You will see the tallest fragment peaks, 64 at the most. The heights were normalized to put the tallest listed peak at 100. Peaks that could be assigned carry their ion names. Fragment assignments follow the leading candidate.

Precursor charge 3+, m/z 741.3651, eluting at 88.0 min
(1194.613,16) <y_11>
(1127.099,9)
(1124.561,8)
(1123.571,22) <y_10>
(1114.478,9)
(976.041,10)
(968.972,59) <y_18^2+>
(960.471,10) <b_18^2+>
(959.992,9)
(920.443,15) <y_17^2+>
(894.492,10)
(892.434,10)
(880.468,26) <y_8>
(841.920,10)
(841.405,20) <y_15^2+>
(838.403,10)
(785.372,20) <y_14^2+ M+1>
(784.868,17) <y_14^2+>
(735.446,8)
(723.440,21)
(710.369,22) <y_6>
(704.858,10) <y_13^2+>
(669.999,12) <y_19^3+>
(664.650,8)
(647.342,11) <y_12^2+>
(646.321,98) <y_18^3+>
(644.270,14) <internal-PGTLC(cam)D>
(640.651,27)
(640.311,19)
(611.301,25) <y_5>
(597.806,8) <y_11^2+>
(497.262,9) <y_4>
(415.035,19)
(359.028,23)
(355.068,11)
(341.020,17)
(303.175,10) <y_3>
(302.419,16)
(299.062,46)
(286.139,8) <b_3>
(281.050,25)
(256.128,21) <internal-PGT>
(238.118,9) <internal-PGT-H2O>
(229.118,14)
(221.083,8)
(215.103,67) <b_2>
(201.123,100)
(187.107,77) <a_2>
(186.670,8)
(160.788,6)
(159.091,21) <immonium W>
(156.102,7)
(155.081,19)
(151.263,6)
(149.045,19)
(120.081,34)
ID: DVAPGTLC(cam)DVAGWGIVNH(cam)AGR
Est. probability: 90%
Mods: carbamidomethylation on C8 and carbamidomethylation on H18; Formula: C95H148N30O30S; Mass error: +1.6 ppm; Explained intensity: 53%; Cleavages seen: 14 of 20; Source protein: Complement factor D (CFD, P00746); Position in protein: 141-161; Organism: Homo sapiens; Precursor neutral mass: 2221.073 Da; Residues whose order the peaks leave open: D1-V2, G5-T6, G12-W13, G14-I15, A19-R21

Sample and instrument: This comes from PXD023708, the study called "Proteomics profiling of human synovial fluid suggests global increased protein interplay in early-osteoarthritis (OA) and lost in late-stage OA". Taxonomy: Homo sapiens. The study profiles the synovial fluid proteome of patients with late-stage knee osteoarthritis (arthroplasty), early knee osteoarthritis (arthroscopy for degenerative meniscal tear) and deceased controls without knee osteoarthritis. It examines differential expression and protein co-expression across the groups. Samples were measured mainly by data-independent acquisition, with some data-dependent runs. The sample: material: synovial fluid; clinical group: knee osteoarthritis. Proteolysis: trypsin. MS2 spectra: HCD, acquired on Q Exactive HF-X.